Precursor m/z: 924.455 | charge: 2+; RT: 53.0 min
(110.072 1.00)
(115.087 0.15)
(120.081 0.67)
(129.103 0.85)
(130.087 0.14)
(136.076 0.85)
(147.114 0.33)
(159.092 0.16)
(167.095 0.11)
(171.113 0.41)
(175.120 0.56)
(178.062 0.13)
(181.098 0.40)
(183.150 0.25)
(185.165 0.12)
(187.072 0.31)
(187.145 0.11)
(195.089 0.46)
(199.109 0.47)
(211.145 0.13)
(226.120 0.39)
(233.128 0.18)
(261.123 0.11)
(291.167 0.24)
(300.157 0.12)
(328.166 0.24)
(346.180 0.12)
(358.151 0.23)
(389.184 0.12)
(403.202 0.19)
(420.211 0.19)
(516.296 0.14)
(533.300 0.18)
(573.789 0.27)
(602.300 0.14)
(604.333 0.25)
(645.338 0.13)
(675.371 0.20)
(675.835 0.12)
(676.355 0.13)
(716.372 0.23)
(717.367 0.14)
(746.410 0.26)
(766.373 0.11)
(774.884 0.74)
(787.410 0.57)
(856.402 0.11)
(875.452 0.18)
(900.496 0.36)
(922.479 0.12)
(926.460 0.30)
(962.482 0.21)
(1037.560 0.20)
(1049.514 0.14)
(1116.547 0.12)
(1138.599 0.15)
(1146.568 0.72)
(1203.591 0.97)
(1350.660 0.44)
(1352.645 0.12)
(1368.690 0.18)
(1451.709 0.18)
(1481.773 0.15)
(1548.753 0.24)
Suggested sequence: EGIPTFGPSSEAAALEGSK 0.99
Cleavages seen: 16 of 18; Stretches of unproven order: E1-G2, G17-S18
Matched peaks:
ion	m/z
y13	1203.591
y1-H2O	129.103
y16++	774.884
y12	1146.568
imm F	120.081
int. PT	199.109
y14	1350.660
int. GI	171.113
int. PT-H2O	181.098
y1	147.114
b2	187.072
y12++	573.789
y8	746.410
y6	604.333
int. IP-CO	183.150
y16	1548.753
int. PTF-H2O	328.166
y3	291.167
y10	962.482
y7	675.371
int. PTFG	403.202
y4	420.211
y9	875.452
y5	533.300
y15	1451.709
y1-NH3	130.087
y13++	602.300
y11	1049.514
int. IP	211.145
y14++	675.835
b3	300.157
int. PTF	346.180
int. FGPS	389.184
y16-NH3++	766.373

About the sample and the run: Protein digestion was performed with trypsin. Precursor fragmentation: HCD.